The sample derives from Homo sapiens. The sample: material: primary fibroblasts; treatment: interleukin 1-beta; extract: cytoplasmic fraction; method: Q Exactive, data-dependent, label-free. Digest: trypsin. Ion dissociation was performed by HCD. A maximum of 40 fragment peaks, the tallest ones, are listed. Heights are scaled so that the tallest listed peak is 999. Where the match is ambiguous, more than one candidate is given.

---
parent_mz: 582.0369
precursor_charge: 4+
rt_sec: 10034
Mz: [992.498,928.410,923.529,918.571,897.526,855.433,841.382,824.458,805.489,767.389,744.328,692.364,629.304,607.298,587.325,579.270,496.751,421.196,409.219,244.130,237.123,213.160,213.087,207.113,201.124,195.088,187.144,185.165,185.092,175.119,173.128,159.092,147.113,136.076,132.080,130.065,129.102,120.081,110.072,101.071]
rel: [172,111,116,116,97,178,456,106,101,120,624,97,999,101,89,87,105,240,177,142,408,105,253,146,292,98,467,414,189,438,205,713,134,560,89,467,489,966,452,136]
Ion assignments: y1 = 175.119 | y3 = 409.219 | y5 = 629.304 | y6 = 744.328 | y7 = 841.382 | y7(2+) = 421.196 | y8 = 928.410 | b2 = 195.088 | b10(2+) = 607.298 | int(LS-28) = 173.128 | int(SP) = 185.092 | int(LS) = 201.124 | int(PD) = 213.087 | immonium H = 110.072 | immonium F = 120.081 | immonium Y = 136.076 | immonium W = 159.092
Candidate: HGKLWSNFWGALSPDGYYAR (fairly confident)
Mods: none | Formula: C110H149N29O28 | Error: +2.5 ppm | Explained intensity: 61% | Bond coverage: 8 of 19 | Organism: Homo sapiens | Order not shown by the fragments: H1-G2, K3-G10, A11-L12, G16-Y17, Y18-A19